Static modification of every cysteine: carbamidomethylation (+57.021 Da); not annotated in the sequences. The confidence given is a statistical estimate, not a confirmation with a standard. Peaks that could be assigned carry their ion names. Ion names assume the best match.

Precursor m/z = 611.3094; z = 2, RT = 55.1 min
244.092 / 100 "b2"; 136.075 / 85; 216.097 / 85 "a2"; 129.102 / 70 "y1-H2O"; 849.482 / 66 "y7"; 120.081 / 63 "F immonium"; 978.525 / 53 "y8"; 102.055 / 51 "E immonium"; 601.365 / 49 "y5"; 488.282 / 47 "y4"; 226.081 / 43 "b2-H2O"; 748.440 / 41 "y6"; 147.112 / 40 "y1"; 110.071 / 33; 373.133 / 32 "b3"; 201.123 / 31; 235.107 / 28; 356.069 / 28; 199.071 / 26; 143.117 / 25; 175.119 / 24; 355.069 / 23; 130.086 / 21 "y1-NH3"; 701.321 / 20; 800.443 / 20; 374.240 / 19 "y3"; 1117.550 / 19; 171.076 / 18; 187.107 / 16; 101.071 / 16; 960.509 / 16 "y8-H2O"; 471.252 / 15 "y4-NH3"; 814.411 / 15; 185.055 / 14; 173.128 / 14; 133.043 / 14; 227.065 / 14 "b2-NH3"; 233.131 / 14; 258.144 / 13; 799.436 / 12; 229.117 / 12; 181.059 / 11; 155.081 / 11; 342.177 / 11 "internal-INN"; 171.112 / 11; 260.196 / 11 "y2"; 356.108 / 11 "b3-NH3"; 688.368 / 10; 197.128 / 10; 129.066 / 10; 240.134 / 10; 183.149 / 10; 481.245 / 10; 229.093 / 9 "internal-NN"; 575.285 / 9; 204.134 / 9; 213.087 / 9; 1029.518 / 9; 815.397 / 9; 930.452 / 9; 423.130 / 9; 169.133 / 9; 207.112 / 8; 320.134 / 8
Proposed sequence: NEETFINNLK
ID confidence: 99%
Other contenders: none
PTMs: none
Elemental formula: C53H84N14O19
Intensity explained: 55%
Bonds covered: 8 of 9
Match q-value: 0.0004
Organism: Homo sapiens
Precursor neutral mass: 1220.604 Da
Peptide ends: one end was not made by the enzyme

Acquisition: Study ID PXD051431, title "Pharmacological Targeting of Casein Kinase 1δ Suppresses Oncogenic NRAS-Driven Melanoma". Origin (species): Homo sapiens. Sample details: material: cells; treatment: bait: FLAG-S-USP46; extract: tandem affinity purification (anti-FLAG then S-protein). Protease: trypsin. MS2 spectra: HCD, acquired on Q Exactive.